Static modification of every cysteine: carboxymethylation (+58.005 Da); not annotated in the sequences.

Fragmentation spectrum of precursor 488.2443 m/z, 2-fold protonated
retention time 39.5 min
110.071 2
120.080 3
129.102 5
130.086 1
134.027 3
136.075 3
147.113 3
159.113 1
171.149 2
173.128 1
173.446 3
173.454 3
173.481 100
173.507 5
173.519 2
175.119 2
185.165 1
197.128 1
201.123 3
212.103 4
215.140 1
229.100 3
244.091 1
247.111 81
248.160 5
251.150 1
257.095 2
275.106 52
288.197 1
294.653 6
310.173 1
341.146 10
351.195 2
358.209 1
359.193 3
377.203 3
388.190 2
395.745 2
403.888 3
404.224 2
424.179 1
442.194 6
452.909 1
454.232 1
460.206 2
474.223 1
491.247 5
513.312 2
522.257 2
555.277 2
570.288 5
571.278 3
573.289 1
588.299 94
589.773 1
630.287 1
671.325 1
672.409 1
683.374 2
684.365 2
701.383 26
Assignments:
- 129.102: y1-H2O+
- 130.086: y1-NH3+
- 134.027: a1+
- 147.113: y1+
- 212.103: internal PN
- 244.091: internal NE
- 247.111: a2+
- 248.160: y2+
- 257.095: b2-H2O+
- 275.106: b2+
- 294.653: y5++
- 341.146: internal PNE
- 351.195: y6++
- 359.193: y3-H2O+
- 377.203: y3+
- 388.190: b3+
- 442.194: internal PNET
- 454.232: internal IPNE
- 474.223: y4-NH3+
- 491.247: y4+
- 570.288: y5-H2O+
- 571.278: y5-NH3+
- 588.299: y5+
- 683.374: y6-H2O+
- 701.383: y6+
Interpretation: CIIPNETK
P(correct): 50%
Could also be: CLIPNETK - 50%
Leucine and isoleucine cannot be told apart here.
Neutral mass: 974.474 Da

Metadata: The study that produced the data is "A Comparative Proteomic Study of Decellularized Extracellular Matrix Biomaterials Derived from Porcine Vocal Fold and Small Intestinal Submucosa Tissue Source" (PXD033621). The sample was sourced from Sus scrofa. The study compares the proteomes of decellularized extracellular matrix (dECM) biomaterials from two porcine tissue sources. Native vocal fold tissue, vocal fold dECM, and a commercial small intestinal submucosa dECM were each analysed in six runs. Conditions of this sample: material: vocal fold; treatment: decellularized. Enzyme: trypsin. Run on Orbitrap Fusion.